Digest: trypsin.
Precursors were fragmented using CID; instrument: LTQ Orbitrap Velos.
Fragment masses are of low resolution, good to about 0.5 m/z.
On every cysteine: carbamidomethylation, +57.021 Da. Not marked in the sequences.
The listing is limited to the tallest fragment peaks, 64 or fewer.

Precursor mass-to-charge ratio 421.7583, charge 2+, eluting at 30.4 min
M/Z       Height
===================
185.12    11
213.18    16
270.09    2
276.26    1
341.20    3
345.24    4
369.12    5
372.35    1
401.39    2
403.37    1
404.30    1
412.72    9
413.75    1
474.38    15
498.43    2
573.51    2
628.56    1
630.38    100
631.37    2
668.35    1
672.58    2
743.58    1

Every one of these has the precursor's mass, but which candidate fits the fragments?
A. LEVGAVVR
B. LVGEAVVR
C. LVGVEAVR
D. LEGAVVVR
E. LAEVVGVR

C, sequence LVGVEAVR.

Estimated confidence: almost certain
Fragment annotation:
mz,ion
185.12,a2
213.18,b2
341.20,a4
345.24,y3
369.12,b4
412.72,p-H2O++
474.38,y4
630.38,y6
631.37,y6 M+1